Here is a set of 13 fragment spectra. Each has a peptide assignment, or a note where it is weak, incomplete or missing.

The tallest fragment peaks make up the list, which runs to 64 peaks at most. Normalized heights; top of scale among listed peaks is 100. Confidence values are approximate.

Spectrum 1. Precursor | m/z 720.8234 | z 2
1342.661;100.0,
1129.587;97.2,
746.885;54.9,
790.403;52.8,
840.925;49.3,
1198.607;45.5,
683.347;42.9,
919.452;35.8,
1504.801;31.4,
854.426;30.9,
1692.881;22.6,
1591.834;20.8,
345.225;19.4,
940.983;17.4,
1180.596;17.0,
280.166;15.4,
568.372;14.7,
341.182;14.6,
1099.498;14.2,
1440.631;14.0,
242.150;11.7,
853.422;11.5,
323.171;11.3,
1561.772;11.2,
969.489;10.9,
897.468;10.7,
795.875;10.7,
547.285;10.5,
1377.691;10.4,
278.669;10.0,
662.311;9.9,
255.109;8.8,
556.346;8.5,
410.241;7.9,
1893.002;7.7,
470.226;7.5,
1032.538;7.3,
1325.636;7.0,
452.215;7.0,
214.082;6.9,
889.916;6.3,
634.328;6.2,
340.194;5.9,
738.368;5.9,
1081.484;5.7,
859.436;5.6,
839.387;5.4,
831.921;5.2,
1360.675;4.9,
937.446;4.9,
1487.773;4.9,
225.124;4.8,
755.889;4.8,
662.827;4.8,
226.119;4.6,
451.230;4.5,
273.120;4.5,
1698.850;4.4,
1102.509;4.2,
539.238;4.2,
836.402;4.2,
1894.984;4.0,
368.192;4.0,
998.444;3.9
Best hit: SGS[Phospho]PLEKDSDGLR, tentative, 60%; or S[Phospho]GSPLEKDSDGLR, tentative, 40%
From protein: Eukaryotic translation initiation factor 4E transporter (EIF4ENIF1, Q9NRA8)
Organism: Homo sapiens
Peak annotations (first sequence): b3-H3PO4 214.082; b7-H3PO4^2 341.182; y3 345.225; y8-H2O^2 451.230; y5 547.285; y6 662.311; y7 790.403; y8 919.452; b10-H3PO4 998.444; y9 1032.538; y10 1129.587; y11-H3PO4 1198.607; precursor 1440.631

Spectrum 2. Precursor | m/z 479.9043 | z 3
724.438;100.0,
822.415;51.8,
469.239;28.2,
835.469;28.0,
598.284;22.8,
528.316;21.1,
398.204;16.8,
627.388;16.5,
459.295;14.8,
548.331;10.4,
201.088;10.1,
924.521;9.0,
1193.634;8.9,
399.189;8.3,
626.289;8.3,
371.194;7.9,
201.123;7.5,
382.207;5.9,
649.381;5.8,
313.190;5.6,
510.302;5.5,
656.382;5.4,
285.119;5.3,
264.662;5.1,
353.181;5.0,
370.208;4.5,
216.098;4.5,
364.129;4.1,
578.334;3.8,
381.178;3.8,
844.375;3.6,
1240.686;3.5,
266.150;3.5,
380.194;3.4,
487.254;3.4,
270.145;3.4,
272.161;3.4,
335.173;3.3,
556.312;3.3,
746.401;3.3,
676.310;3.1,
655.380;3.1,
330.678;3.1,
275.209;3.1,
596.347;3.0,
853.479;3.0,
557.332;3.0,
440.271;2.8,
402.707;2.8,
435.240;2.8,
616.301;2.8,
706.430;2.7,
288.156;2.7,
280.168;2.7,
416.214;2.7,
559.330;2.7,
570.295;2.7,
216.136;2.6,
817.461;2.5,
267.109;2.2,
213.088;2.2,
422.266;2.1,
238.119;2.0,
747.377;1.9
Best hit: QSSLAEPVS[Phospho]PSKK, confident, 99%
Mods: phosphorylation on S9
Chemical formula: C58H101N16O24P
Monoisotopic mass: 1436.6912 Da
Intensity explained: 72%
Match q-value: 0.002
From protein: A-kinase anchor protein 10, mitochondrial (AKAP10, O43572)
Organism: Homo sapiens
Order not shown by the fragments: Q1-S2, S3-L4, P7-V8, P10-S11
Peak annotations: int. AE 201.088; int. SL 201.123; b2 216.098; int. SK 216.136; y5-H3PO4^2 264.662; int. SSL-H2O 270.145; int. SLA 272.161; y2 275.209; b3-H2O 285.119; int. SSL 288.156; int. PSK 313.190; int. PVS[Phospho] 364.129; b4-H2O 398.204; b4-NH3 399.189; y7-H2O^2 402.707; b4 416.214; y4 459.295; b5-H2O 469.239; b5 487.254; y5-H3PO4 528.316; b6-H2O 598.284; b6 616.301; y5 626.289; y6-H3PO4 627.388; int. PVS[Phospho]PSK 676.310; y7-H3PO4 724.438; y7 822.415; y8-H3PO4 853.479; y9-H3PO4 924.521; b12-H3PO4 1193.634

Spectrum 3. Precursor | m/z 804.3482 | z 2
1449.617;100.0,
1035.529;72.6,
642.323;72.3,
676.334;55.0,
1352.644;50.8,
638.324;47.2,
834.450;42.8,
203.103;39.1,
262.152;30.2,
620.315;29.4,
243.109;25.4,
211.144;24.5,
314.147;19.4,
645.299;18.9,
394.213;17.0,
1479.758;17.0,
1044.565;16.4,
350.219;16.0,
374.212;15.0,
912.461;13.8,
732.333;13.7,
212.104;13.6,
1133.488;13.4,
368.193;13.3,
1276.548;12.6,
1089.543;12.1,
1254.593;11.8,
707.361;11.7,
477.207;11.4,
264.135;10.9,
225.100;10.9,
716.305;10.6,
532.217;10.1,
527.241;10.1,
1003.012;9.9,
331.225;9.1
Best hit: ASPPS[Phospho]GLWSPAYASH, leaning, 75%; or ASPPSGLWS[Phospho]PAYASH, doubtful, 15%
From protein: Nuclear pore membrane glycoprotein 210 (NUP210, Q8TEM1)
Organism: Homo sapiens
Peak annotations (first sequence): y2-H2O 225.100; y2 243.109; y3 314.147; y4 477.207; int. PPS[Phospho]GL 532.217; y6 645.299; y13-H3PO4^2 676.334; y13-H2O^2 716.305; y7 732.333; y12-H3PO4 1254.593; b12-H2O 1276.548; y13 1449.617

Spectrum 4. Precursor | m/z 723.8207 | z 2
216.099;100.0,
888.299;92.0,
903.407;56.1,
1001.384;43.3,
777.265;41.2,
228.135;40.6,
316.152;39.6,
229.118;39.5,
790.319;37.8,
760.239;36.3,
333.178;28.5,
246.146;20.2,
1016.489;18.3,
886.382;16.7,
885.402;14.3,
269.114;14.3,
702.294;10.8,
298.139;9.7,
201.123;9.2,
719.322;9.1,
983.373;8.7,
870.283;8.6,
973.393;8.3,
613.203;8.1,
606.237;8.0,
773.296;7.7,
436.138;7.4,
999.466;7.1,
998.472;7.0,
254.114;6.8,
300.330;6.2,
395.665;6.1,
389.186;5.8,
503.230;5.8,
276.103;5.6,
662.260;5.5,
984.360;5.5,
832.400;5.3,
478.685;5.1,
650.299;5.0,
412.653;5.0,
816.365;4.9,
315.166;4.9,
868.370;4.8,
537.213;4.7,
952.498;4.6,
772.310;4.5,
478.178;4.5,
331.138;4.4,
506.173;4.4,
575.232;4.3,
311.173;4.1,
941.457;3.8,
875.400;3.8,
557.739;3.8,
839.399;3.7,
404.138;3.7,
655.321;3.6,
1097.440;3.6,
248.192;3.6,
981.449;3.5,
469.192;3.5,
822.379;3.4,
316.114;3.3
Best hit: S[Phospho]PSFNM[Oxidation]QLISQV, leaning, 65%; or SPS[Phospho]FNM[Oxidation]QLISQV, doubtful, 30%
From protein: Hyccin 2 (HYCC2, Q8IXS8)
Organism: Homo sapiens
Peak annotations (first sequence): int. IS 201.123; int. SQ 216.099; y2-H2O 228.135; y2-NH3 229.118; y2 246.146; b3-H3PO4 254.114; int. M[Oxidation]Q 276.103; y3-H2O 315.166; y3-NH3 316.152; y3 333.178; int. M[Oxidation]QL 389.186; int. NM[Oxidation]QL 503.230; int. FNM[Oxidation]Q 537.213; b5 613.203; b6-H3PO4 662.260; b6 760.239; b7-H3PO4 790.319; b7-H2O 870.283; b7 888.299; b8-H3PO4 903.407; a8 973.393; b8-H2O 983.373; b8-NH3 984.360; b8 1001.384; b9-H3PO4 1016.489; b9-NH3 1097.440

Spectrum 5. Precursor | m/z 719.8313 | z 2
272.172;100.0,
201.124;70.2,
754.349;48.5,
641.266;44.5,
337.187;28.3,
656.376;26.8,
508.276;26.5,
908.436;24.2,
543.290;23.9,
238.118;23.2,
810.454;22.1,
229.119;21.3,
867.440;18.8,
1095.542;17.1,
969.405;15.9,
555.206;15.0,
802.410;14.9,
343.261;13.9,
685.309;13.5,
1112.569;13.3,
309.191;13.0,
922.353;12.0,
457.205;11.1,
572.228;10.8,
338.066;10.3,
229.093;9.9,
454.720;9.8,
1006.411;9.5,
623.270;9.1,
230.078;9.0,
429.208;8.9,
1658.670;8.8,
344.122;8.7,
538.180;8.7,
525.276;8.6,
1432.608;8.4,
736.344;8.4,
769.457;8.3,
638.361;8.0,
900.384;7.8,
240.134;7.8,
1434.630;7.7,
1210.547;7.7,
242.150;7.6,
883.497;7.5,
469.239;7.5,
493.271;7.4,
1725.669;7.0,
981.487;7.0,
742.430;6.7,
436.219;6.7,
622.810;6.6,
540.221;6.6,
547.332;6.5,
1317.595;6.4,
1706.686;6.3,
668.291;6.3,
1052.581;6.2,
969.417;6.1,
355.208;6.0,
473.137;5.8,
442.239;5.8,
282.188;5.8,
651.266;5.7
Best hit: DIDNNLITST[Phospho]PR, fairly confident, 95%
Mods: phosphorylation on T10
Chemical formula: C56H96N17O25P
Monoisotopic mass: 1437.6501 Da
Intensity explained: 55%
From protein: CTD small phosphatase-like protein 2 (CTDSPL2, Q05D32)
Organism: Homo sapiens
Order not shown by the fragments: D1-I2, D3-N4, S9-T10, P11-R12
Peak annotations: a2 201.124; int. NN 229.093; b2 229.119; int. DN 230.078; y2 272.172; int. DNN 344.122; y3-H3PO4 355.208; y4-H3PO4 442.239; int. IDNN 457.205; y4 540.221; y5-H3PO4 543.290; b5-NH3 555.206; b5 572.228; y5 641.266; y6-H3PO4 656.376; b6-NH3 668.291; b6 685.309; y6-H2O 736.344; y6 754.349; y7-H3PO4 769.457; y7 867.440; y8-H3PO4 883.497; y8 981.487; y10-H3PO4 1112.569; y10 1210.547

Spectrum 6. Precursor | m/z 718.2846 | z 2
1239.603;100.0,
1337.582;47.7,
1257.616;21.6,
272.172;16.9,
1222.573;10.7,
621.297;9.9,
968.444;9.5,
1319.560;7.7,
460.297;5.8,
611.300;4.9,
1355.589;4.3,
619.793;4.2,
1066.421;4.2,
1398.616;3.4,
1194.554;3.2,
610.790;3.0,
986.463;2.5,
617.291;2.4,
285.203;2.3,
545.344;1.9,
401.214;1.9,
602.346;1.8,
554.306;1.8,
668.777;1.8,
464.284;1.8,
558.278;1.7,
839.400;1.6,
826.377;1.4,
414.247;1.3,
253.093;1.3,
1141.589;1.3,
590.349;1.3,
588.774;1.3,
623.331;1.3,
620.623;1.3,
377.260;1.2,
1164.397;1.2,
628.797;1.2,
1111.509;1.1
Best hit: RKEAS[Phospho]S[Phospho]SEEPR, leaning, 80%; or RKEAS[Phospho]SS[Phospho]EEPR, doubtful, 5%
From protein: NK-tumor recognition protein (NKTR, P30414)
Organism: Homo sapiens
Peak annotations (first sequence): y2 272.172; b2 285.203; y3 401.214; b3 414.247; b5-H3PO4 554.306; y5 617.291; b9-H3PO4 1066.421; b9 1164.397

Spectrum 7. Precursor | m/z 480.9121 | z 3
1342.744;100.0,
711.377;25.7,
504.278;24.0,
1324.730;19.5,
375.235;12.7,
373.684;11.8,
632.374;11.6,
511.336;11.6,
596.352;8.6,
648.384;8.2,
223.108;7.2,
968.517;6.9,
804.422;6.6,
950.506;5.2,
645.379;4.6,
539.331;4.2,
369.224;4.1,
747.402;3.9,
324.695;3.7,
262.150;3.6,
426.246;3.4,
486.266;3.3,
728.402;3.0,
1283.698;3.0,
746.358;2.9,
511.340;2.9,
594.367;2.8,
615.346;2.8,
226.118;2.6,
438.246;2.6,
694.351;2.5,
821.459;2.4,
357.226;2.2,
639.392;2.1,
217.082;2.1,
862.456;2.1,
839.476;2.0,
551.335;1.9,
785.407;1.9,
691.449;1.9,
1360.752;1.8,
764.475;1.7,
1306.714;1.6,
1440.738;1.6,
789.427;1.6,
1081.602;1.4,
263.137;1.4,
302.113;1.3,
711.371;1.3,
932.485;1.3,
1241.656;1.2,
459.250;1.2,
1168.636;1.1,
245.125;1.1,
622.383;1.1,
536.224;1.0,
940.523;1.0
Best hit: RSLS[Phospho]LGDKEISR, fairly confident, 90%; or RS[Phospho]LSLGDKEISR, doubtful, 10%
Mods: phosphorylation on S4
Chemical formula: C56H102N19O23P
Monoisotopic mass: 1439.7134 Da
Intensity explained: 35%
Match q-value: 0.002
From protein: Synergin gamma (SYNRG, Q9UMZ2)
Organism: Homo sapiens
Order not shown by the fragments: R1-L3, S4-L5, S11-R12
Peak annotations (first sequence): y2-NH3 245.125; y2 262.150; b3 357.226; y3 375.235; b4-H3PO4 426.246; y4-H2O 486.266; y4 504.278; b5-H3PO4 539.331; b6-H3PO4 596.352; y5-NH3 615.346; y5 632.374; b7-H3PO4 711.377; y6 747.402; y7 804.422; b8-H3PO4 839.476; b9-H3PO4 968.517; b10-H3PO4 1081.602; b11-H3PO4 1168.636

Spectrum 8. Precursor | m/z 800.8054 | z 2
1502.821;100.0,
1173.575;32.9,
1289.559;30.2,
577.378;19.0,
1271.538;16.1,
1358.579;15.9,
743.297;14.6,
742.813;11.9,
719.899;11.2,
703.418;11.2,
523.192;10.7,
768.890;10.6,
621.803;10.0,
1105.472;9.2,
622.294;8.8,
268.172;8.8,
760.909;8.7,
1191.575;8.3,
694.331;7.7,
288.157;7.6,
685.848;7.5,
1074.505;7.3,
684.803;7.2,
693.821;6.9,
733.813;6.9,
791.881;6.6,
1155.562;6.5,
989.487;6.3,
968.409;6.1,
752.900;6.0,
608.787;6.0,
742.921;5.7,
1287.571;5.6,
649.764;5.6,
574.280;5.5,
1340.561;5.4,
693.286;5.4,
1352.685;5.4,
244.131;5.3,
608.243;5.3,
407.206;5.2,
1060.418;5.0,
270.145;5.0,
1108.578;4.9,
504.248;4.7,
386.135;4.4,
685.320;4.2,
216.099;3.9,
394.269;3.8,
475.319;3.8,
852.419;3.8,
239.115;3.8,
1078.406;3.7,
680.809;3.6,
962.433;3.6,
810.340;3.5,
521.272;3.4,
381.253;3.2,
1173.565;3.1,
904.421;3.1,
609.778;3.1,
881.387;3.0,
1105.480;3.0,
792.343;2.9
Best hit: GSS[Phospho]PSHSATSVHTS[Phospho]V, tentative, 45%; or GSS[Phospho]PSHSATSVHT[Phospho]SV, tentative, 40%
From protein: Phosphatidylinositol-3-phosphate phosphatase MTMR1 (MTMR1, Q13613)
Organism: Homo sapiens
Peak annotations (first sequence): y3-H3PO4 288.157; y3 386.135; y10-H3PO4^2 504.248; y4 523.192; b12^2 608.243; b13-H3PO4^2 609.778; b13-H2O^2 649.764; y7 810.340; y8 881.387; y9 968.409; b11-H2O 1060.418; y10 1105.472; y12-H3PO4 1191.575; y12-H2O 1271.538; y12 1289.559; y13-H3PO4 1358.579

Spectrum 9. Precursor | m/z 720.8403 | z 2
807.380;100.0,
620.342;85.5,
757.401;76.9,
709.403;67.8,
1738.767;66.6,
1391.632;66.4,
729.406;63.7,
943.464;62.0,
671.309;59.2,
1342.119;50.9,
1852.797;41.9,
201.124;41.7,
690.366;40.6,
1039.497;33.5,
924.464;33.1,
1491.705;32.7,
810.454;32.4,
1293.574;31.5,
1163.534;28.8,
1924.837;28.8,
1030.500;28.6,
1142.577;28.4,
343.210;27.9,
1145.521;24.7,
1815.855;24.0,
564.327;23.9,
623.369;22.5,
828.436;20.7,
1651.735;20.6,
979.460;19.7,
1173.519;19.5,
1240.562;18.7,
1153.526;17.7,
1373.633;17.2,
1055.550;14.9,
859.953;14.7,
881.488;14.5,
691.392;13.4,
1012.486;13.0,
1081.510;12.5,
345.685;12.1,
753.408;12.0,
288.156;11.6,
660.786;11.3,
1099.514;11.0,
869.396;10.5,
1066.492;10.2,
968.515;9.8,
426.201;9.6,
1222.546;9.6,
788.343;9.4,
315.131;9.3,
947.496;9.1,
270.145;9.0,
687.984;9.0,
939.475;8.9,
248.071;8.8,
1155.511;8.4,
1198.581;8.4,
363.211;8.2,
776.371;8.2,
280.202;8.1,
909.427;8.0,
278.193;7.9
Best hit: SLSSSATPLSS[Phospho]PAR, leaning, 80%; or SLSSSATPLS[Phospho]SPAR, doubtful, 20%
From protein: Proline-rich protein 36 (PRR36, Q9H6K5)
Organism: Homo sapiens
Peak annotations (first sequence): b2 201.124; b3-H2O 270.145; b3 288.156; y3 343.210; y7-H3PO4 709.403; y7 807.380; y8-H3PO4 810.454; y9-H3PO4 881.488; y10-H3PO4 968.515; y9 979.460; y11-H3PO4 1055.550; y10 1066.492; y12-H3PO4 1142.577; y11 1153.526; y12-H2O 1222.546; y12 1240.562

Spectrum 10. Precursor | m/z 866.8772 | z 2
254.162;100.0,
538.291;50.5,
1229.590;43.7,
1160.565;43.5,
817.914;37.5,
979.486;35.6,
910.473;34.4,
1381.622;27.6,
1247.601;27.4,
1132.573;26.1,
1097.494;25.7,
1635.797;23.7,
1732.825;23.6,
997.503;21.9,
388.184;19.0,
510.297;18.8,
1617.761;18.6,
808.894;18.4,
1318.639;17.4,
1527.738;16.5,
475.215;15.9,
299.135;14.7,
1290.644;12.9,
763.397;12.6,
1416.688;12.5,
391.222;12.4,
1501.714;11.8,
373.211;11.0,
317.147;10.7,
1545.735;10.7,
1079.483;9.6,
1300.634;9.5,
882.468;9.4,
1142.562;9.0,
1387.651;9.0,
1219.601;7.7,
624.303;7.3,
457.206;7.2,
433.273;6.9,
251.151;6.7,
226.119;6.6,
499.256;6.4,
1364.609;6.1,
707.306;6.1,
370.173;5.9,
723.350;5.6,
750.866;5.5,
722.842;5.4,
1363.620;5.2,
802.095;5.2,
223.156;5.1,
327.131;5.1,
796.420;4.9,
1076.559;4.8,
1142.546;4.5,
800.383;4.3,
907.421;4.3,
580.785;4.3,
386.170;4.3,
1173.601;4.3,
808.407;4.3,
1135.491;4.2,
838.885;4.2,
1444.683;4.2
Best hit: RPHFPQFSYSAS[Phospho]GTA, fairly confident, 85%; or RPHFPQFSYSASGT[Phospho]A, doubtful, 10%
Mods: phosphorylation on S12
Chemical formula: C75H106N21O25P
Monoisotopic mass: 1731.7406 Da
Intensity explained: 67%
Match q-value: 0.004
From protein: RAC-alpha serine/threonine-protein kinase (AKT1, P31749)
Organism: Homo sapiens
Order not shown by the fragments: R1-P2, P5-Q6, S12-A15
Peak annotations (first sequence): int. PQ 226.119; b2 254.162; y4-H3PO4 317.147; b3-H2O 373.211; y5-H3PO4 388.184; b3 391.222; y6-H3PO4 475.215; b8^2 499.256; a4 510.297; b4 538.291; b9^2 580.785; b10^2 624.303; b13-H3PO4^2 722.842; b13-H3PO4^2 isotope 723.350; b6 763.397; b7 910.473; b8-H2O 979.486; b8 997.503; y11-H3PO4 1097.494; a9 1132.573; b9 1160.565; a10 1219.601; b10-H2O 1229.590; b10 1247.601; a11 1290.644; b11-H2O 1300.634; b11 1318.639; y13-H3PO4 1381.622; b12-H3PO4 1387.651; b13-H3PO4 1444.683; b14-H3PO4 1545.735

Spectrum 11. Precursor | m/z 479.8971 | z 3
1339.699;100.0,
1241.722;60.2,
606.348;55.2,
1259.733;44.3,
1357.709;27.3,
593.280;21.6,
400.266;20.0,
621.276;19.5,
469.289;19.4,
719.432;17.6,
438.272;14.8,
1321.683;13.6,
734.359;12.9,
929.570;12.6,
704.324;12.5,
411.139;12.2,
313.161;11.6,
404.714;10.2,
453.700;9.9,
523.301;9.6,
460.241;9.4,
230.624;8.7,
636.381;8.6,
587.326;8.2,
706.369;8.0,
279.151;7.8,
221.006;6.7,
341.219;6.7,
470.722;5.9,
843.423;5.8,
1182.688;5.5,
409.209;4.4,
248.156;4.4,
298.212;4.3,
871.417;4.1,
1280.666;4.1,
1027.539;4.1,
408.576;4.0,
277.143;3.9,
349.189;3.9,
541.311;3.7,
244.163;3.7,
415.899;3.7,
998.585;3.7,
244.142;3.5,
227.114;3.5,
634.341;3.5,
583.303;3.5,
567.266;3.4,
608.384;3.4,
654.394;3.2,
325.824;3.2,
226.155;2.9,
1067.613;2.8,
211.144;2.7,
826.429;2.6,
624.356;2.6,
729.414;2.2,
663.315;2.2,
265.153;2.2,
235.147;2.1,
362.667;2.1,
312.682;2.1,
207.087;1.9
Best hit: SRS[Phospho]PIIHS[Phospho]PKR, confident, 98%
Mods: phosphorylation on S3 and phosphorylation on S8
Chemical formula: C55H98N20O21P2
Monoisotopic mass: 1436.6691 Da
Intensity explained: 41%
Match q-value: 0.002
From protein: Pre-mRNA cleavage complex 2 protein Pcf11 (PCF11, O94913)
Organism: Homo sapiens
Order not shown by the fragments: S1-R2, P4-I5, P9-R11
Peak annotations: b2-NH3 227.114; y4-H3PO4^2 235.147; b2 244.142; b3-H3PO4 313.161; y3 400.266; y6^2 409.209; b3 411.139; y4-H3PO4 469.289; b8-H3PO4^2 470.722; b5-H3PO4 523.301; y4 567.266; b10-H3PO4^2 583.303; a5 593.280; y5-H3PO4 606.348; b5 621.276; b6-H3PO4 636.381; y5 704.324; a6 706.369; y6-H3PO4 719.432; b6 734.359; a7 843.423; b7 871.417; y8-H3PO4 929.570; y8 1027.539

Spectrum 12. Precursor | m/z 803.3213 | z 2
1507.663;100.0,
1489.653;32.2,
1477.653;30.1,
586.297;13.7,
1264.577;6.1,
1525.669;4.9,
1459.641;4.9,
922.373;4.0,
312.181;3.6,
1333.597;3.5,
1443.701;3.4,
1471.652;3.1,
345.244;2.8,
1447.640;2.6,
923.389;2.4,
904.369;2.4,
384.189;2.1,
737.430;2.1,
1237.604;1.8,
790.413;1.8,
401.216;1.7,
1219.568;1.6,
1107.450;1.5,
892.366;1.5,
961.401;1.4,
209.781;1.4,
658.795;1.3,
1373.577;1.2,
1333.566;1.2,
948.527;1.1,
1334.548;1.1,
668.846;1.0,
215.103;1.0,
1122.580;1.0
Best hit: SSS[Phospho]FREMDGQPER, tentative, 45%; or S[Phospho]SSFREMDGQPER, doubtful, 30%; or SS[Phospho]SFREMDGQPER, doubtful, 10%
From protein: Tyrosine-protein kinase ABL1 (ABL1, P00519)
Organism: Homo sapiens
Peak annotations (first sequence): y3-NH3 384.189; y3 401.216; y5 586.297; b8-H3PO4 922.373; y8 961.401; b10-H3PO4 1107.450; y10 1264.577; b12-H3PO4 1333.566; y11-H3PO4 1333.597

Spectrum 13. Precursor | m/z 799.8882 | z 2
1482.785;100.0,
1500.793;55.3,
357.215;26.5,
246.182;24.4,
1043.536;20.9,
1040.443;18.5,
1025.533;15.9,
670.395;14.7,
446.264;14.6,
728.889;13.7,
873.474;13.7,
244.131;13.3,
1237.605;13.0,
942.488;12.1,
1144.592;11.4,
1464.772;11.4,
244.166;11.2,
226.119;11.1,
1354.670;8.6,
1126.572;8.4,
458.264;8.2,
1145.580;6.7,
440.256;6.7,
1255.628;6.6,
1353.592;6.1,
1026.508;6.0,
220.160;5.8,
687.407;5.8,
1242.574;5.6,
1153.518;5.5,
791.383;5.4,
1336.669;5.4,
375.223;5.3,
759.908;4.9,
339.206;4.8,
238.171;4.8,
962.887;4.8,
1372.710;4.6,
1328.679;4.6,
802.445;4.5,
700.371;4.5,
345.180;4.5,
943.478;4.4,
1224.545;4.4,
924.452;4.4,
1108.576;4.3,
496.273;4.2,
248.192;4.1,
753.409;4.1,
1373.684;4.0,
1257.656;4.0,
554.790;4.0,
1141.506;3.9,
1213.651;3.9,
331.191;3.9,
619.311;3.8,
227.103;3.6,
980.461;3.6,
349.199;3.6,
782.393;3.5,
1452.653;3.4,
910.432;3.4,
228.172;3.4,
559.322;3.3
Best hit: KDITTS[Phospho]ADQIAEVK, confident, 98%
Mods: phosphorylation on S6
Chemical formula: C64H112N17O28P
Monoisotopic mass: 1597.7600 Da
Intensity explained: 44%
From protein: Protein phosphatase Slingshot homolog 2 (SSH2, Q76I76)
Organism: Homo sapiens
Order not shown by the fragments: K1-D2, T5-S6
Peak annotations: b2-H2O 226.119; b2-NH3 227.103; y2-H2O 228.172; b2 244.131; y2 246.182; b3-H2O 339.206; b3 357.215; y3 375.223; b4-H2O 440.256; y4 446.264; b4 458.264; y6 687.407; precursor-NH3^2 791.383; y7 802.445; y8 873.474; y9-H3PO4 942.488; b9 1040.443; y10-H3PO4 1043.536; b11-H3PO4 1126.572; y10 1141.506; y11-H3PO4 1144.592; b10 1153.518; b11 1224.545; y11 1242.574; b12-H3PO4 1255.628; y12-H3PO4 1257.656; b12 1353.592; b13-H3PO4 1354.670; y13-H3PO4 1372.710; b13 1452.653

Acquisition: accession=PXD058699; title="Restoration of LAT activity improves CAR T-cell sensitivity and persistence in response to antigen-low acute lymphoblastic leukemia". Species of origin: Homo sapiens. Enzyme: trypsin. The peptides were measured on Q Exactive HF-X. The software merged each recognised isotope cluster into one peak at charge 1.